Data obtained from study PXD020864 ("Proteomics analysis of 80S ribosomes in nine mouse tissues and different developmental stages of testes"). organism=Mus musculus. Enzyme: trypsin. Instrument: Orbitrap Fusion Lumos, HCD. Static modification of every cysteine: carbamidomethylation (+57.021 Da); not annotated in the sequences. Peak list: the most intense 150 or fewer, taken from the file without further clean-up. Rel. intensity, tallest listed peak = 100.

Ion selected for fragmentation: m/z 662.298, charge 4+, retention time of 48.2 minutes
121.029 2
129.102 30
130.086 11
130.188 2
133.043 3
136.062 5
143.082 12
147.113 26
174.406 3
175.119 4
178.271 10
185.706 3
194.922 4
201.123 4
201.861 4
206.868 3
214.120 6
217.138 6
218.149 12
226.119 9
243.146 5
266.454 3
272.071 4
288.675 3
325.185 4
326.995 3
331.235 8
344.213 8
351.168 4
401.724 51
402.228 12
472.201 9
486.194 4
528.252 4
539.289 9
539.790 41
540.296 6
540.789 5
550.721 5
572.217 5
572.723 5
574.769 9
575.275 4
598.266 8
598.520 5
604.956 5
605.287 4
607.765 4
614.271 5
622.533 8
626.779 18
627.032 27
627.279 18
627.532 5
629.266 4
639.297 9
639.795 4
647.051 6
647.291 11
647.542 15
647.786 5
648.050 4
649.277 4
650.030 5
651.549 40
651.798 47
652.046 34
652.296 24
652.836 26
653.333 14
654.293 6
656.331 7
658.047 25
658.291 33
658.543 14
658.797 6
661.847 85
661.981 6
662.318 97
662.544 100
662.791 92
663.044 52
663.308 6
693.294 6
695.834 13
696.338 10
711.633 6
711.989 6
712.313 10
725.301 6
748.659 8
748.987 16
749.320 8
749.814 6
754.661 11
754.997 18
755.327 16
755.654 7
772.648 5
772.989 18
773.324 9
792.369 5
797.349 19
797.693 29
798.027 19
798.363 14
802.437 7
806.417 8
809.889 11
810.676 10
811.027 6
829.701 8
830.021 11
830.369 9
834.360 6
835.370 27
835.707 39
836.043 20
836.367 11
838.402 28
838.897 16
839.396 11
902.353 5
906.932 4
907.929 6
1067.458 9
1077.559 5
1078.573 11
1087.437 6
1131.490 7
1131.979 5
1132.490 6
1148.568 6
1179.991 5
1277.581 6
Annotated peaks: 147.113: y1 +K; 218.149: y2 +A; 331.235: y3 +L; 344.213: y6^2 +RAE; 802.437: y7 +D; 401.724: y7^2; 574.769: y10^2 +CAD; 1277.581: y11 +E; 639.297: y11^2; 695.834: y12^2 +L; 809.889: y14^2 +DL; 838.402: y15^2 +G; 906.932: y16^2 +H; 604.956: y16^3; 658.291: y17^3 +C; 711.633: y18^3 +C; 1131.490: y19^2 +E; 754.661: y19^3; 797.349: y20^3 +K; 598.266: y20^4; 835.370: y21^3 +N; 626.779: y21^4; 143.082: b1 +[+43.0058]-V; 486.194: b7^2; 572.217: b9^2 +GD; 772.648: b19^3; 129.102: y1-18; 130.086: y1-17; 201.123: y2-17; 658.047: precursor-17^4; 133.043: immonium C(cam); 402.228: y7^2 iso1; 572.723: b9^2 iso1; 575.275: y10^2 iso1; 598.520: y20^4 iso1; 605.287: y16^3 iso1; 627.032: y21^4 iso1; 627.279: y21^4 iso2; 627.532: y21^4 iso3; 639.795: y11^2 iso1; 696.338: y12^2 iso1; 754.997: y19^3 iso1; 755.327: y19^3 iso2; 835.707: y21^3 iso1; 836.043: y21^3 iso2; 838.897: y15^2 iso1; 839.396: y15^2 iso2
Top candidate: [+43.0058]-VNKECCHGDLLECADDRAELAK, 75%; alternatively VNK[+43.0058]ECCHGDLLECADDRAELAK, 10%; alternatively something else, 15%
Too few site-determining ions to place the modification firmly.
Measured neutral mass: 2645.163 Da